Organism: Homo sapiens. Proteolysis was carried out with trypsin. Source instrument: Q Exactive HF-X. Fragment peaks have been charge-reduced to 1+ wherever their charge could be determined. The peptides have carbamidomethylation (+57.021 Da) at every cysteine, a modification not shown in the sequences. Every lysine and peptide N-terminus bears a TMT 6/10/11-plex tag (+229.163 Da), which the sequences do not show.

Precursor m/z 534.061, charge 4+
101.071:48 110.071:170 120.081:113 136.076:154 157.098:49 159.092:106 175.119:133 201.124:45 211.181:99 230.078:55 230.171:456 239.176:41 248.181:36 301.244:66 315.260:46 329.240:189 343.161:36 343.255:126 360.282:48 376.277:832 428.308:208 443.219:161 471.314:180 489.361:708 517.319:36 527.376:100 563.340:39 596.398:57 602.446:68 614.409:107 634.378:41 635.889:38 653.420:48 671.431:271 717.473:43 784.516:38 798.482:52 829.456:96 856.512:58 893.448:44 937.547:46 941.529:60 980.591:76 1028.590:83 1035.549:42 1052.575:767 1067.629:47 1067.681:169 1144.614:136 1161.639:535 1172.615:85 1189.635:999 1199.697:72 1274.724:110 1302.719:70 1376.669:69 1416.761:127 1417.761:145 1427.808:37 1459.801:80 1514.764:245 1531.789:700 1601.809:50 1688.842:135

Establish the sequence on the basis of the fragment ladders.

Neutral precursor mass: 2132.215 Da, from m/z 534.061 at charge 4+.

y-ion series, C-terminus onward, starting at 19.018 (water plus a proton):
y1 376.277: +357.259 = K(+229.16)
y2 489.361: +113.084 = L/I
y3 602.446: +113.085 = L/I
y4 717.473: +115.027 = D
Last y ion to whole peptide (MH+): 1415.75 = residues left unassigned

Series: b; read from: N-terminus; start: a proton (1.007):
b1 343.255: +342.248 = L/I with the terminal +229.16
b2 471.314: +128.059 = Q
b3 634.378: +163.064 = Y
b5 937.547: +303.169 = possibly F + R
b6 1052.575: +115.028 = D
b7 1189.635: +137.060 = H
b8 1302.719: +113.084 = L/I
b9 1416.761: +114.042 = N
b10 1531.789: +115.028 = D
From the final b ion to the full peptide (MH+, water subtracted): 583.42 = residues left unassigned

Together the steps give LQY[303.169]DHLNDLLK, with each open stretch written as its mass. L is written for L/I.

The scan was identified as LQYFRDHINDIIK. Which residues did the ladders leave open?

FR accounts for the 303.169 gap (calc. 303.170).
Peptide mass: 2132.215 Da (calculated).

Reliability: 99%
Peak labels: 101.071 = Imm-Q, 110.071 = Imm-H, 120.081 = Imm-F, 136.076 = Imm-Y, 230.078 = internal-ND, 230.171 = intact tag, 315.260 = a1, 343.161 = internal-IND, 343.255 = b1, 376.277 = y1, 471.314 = b2, 489.361 = y2, 602.446 = y3, 634.378 = b3, 717.473 = y4, 937.547 = b5, 1035.549 = b6-NH3, 1052.575 = b6, 1161.639 = a7, 1172.615 = b7-NH3, 1189.635 = b7, 1274.724 = a8, 1302.719 = b8, 1416.761 = b9, 1417.761 = b9 13C, 1514.764 = b10-NH3, 1531.789 = b10